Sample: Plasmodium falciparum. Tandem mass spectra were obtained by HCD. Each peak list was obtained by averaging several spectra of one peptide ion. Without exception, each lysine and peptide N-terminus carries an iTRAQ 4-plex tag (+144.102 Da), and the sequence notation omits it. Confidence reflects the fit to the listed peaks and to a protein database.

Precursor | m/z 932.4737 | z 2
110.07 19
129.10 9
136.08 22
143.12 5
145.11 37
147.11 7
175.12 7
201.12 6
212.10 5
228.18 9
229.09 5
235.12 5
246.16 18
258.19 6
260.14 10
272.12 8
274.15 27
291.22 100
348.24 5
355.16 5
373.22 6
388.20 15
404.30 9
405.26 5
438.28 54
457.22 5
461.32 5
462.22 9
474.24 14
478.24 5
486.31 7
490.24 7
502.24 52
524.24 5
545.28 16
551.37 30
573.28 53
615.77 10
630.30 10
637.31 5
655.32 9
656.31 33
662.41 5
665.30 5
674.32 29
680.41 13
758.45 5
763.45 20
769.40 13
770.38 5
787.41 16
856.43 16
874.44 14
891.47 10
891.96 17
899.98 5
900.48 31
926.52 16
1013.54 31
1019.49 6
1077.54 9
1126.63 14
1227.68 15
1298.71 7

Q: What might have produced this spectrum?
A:
1) ENNATLSYM[+15.9949]ELFK, 99%

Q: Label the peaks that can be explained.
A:
Y immonium: 136.08
tag ion: 145.11
internal-LS: 201.12
internal-NN: 229.09
a1: 246.16
b1: 274.15
y1: 291.22
b2: 388.20
y2: 438.28
a3: 474.24
b3: 502.24
a4: 545.28
y3: 551.37
b4: 573.28
b5-H2O: 656.31
y4-H2O: 662.41
b5: 674.32
y4: 680.41
y5-CH4SO: 763.45
b6-H2O: 769.40
b6-NH3: 770.38
b6: 787.41
b7-H2O: 856.43
b7: 874.44
precursor-CH4SO^2: 900.48
y6-CH4SO: 926.52
y7-CH4SO: 1013.54
b8-H2O: 1019.49
y7: 1077.54
y8-CH4SO: 1126.63
y9-CH4SO: 1227.68
y10-CH4SO: 1298.71